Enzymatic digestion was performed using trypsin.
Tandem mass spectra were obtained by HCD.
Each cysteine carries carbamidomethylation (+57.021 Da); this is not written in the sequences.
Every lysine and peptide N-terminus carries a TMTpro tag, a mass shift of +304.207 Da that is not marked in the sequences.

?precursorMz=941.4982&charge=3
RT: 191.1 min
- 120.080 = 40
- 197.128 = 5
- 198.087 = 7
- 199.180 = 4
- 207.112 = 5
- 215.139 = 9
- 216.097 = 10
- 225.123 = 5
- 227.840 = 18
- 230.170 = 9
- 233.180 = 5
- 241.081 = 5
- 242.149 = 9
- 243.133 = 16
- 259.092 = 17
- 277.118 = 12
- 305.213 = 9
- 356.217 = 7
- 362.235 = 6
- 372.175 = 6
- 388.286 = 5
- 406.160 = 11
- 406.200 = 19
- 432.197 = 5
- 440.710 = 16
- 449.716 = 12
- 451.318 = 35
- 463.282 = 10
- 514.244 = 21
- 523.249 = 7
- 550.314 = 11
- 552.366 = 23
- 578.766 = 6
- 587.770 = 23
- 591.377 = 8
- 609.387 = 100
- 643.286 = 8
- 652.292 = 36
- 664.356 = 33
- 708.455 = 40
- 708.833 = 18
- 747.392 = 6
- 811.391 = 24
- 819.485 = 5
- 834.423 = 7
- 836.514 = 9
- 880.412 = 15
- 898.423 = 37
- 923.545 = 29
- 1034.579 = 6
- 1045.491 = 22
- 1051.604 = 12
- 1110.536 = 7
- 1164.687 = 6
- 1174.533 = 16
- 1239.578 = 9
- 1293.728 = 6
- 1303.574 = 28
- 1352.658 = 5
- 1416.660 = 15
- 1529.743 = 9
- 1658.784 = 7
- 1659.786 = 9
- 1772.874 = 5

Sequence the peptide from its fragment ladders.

With m/z 941.4982 and charge 3+, the precursor has a neutral mass of 2821.473 Da.

With water plus a proton (19.018) as the starting point, the y ladder from the C-terminus reads:
y1 451.318: +432.300 = K(+304.21)
y2 552.366: +101.048 = T
y3 609.387: +57.021 = G
y4 708.455: +99.068 = V
y5 836.514: +128.059 = Q
y6 923.545: +87.031 = S
y7 1051.604: +128.059 = Q
y8 1164.687: +113.083 = L/I
y9 1293.728: +129.041 = E
Mass difference, last y ion to MH+: 1528.75 = residues not identified by this step

We read the b series from the N-terminus, starting from a proton (1.007):
b1 362.235: +361.228 = G with the terminal +304.21
b2 463.282: +101.047 = T
b3 550.314: +87.032 = S
b4 664.356: +114.042 = N
b5 811.391: +147.035 = M(+15.99)
b6 898.423: +87.032 = S
b7 1045.491: +147.068 = F
b8 1174.533: +129.042 = E
b9 1303.574: +129.041 = E
b10 1416.660: +113.086 = L/I
b11 1529.743: +113.083 = L/I
b12 1658.784: +129.041 = E

Assigned peptide GTSNM(+15.99)SFEELLELQSQVGTK, theoretical mass 2821.466 Da. The ladders do not distinguish L from I.

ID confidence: very strong
Assignments: {"y3": 609.39, "y4": 708.46, "imm F": 120.08, "b6": 898.42, "y1": 451.32, "b4": 664.36, "y6": 923.55, "b9": 1303.57, "b5": 811.39, "y2": 552.37, "b7": 1045.49, "internal EE": 259.09, "internal EL": 243.13, "b8": 1174.53, "b10": 1416.66, "b6-H2O": 880.41, "y7": 1051.60, "internal FE": 277.12, "b3": 550.31, "internal FEE": 406.16, "internal QS": 216.10, "b2": 463.28, "b9-CH4SO": 1239.58, "internal LQ": 242.15, "b12 13C": 1659.79, "internal EL-CO": 215.14, "y5": 836.51, "b11": 1529.74, "intact tag": 305.21, "y3-H2O": 591.38, "b8-CH4SO": 1110.54, "internal QS-H2O": 198.09, "internal ELL": 356.22, "b6-CH4SO": 834.42, "b12": 1658.78, "y8": 1164.69, "b5-CH4SO": 747.39, "b1": 362.24, "internal EEL": 372.18, "y7-NH3": 1034.58, "y9": 1293.73, "b10-CH4SO": 1352.66, "y5-NH3": 819.49, "internal EL-H2O": 225.12, "internal EE-H2O": 241.08}